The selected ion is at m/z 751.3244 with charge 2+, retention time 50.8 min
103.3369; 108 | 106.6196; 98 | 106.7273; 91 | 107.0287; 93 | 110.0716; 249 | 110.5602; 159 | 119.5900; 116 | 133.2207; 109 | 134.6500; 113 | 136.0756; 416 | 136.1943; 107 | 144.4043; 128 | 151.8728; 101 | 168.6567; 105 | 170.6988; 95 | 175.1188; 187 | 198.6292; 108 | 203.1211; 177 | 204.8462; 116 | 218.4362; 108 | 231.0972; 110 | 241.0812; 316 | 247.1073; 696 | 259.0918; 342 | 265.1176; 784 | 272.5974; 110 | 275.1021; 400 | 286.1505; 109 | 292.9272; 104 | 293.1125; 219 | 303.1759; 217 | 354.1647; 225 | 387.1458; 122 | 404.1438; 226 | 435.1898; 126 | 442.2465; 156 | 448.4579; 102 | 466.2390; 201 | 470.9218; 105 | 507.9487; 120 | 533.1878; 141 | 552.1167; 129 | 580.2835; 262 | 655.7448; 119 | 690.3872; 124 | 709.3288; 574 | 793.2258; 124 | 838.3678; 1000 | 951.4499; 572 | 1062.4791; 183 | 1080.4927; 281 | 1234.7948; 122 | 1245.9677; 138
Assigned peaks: 175.1188 -> y1 +R, 303.1759 -> y2 +Q, 466.2390 -> y3 +Y, 580.2835 -> y4 +N, 709.3288 -> y5 +E, 838.3678 -> y6 +E, 951.4499 -> y7 +L, 1080.4927 -> y8 +E, 293.1125 -> b2 +EY, 286.1505 -> y2-NH3, 1062.4791 -> y8-H2O, 275.1021 -> b2-H2O, 404.1438 -> b3-H2O, 533.1878 -> b4-H2O, 265.1176 -> a2, 231.0972 -> EE-CO internal, 241.0812 -> EE-H2O internal, 259.0918 -> EE internal, 136.0756 -> imm(Y)
Sequences that fit:
  EYEELEENYQR 0.99
Mods: none
Theoretical neutral mass: 1500.6369 Da
Matched intensity: 58%
Bonds covered: 9 of 10
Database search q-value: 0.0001
Protein match: Pyruvate carboxylase (PC, A0A671YZ76)
Residues: 216-226
Measured neutral mass: 1500.634 Da

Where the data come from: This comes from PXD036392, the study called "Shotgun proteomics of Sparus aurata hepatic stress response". In terms of species, the sample is from Sparus aurata. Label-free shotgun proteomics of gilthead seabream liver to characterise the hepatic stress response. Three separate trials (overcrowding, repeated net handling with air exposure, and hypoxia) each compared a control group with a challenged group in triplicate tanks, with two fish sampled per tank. Recorded for this sample: material: liver; trial: hypoxia; time: 48 h. Enzymatic digestion was performed using trypsin. Mass spectrometer used: Q Exactive.